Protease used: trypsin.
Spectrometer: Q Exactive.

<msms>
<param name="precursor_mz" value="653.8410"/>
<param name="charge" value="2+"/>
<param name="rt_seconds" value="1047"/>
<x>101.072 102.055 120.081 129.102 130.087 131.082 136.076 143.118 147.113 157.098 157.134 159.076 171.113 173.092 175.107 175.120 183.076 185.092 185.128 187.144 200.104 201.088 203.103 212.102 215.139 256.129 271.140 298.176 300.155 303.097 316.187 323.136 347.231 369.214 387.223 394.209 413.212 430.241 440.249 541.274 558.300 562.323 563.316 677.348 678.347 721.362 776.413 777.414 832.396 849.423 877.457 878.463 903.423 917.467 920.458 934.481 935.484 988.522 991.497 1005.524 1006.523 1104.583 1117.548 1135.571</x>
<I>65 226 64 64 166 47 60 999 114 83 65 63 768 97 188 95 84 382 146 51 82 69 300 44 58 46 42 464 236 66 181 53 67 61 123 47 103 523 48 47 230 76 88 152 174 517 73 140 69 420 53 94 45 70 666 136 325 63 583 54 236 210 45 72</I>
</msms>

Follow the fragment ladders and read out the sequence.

Precursor m/z 653.8410 at 2+ works out to 1305.667 Da neutral mass.

y-ion ladder, read starting at the C-terminus, from H2O plus a proton (19.018):
y1 175.120: +156.102 = R
y? 430.241: +255.121 = a gap (residues unknown)
y? 558.300: +128.059 = Q
y? 721.362: +163.062 = Y
y? 849.423: +128.061 = Q
y? 920.458: +71.035 = A
y? 991.497: +71.039 = A
y? 1104.583: +113.086 = L/I
Taking the last y ion from MH+ leaves 202.09 = a gap, perhaps A + M, or T + T

From a start of one proton (1.007), the b ions read from the N-terminal end:
b2 203.103: +202.096 = a gap, perhaps A + M, or T + T
b3 316.187: +113.084 = L/I
b4 387.223: +71.036 = A

Reading, N- to C-terminus: [gap 202.096]LAAQYQ[gap 255.121]R (unresolved stretches are given as masses). L stands for leucine or isoleucine, which have the same mass.

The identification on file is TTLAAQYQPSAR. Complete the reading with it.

Gap 202.096 -> TT (202.095)
Gap 255.121 -> PSA (255.122)
The peptide's calculated mass is 1305.668 Da.

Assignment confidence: confident
Peak assignments: {"175.120": "y(1)", "430.241": "y(4)", "558.300": "y(5)", "721.362": "y(6)", "849.423": "y(7)", "920.458": "y(8)", "991.497": "y(9)", "1104.583": "y(10)", "203.103": "b(2)", "316.187": "b(3)", "387.223": "b(4)", "413.212": "y(4)-NH3", "541.274": "y(5)-NH3", "832.396": "y(7)-NH3", "185.092": "b(2)-H2O", "298.176": "b(3)-H2O", "369.214": "b(4)-H2O", "440.249": "b(5)-H2O", "175.107": "a(2)", "131.082": "int SA-CO", "157.134": "int LA-CO", "159.076": "int SA", "185.128": "int LA", "187.144": "int TL-CO", "200.104": "int AQ", "215.139": "int TL", "256.129": "int PSA", "271.140": "int AAQ", "101.072": "immonium Q", "136.076": "immonium Y"}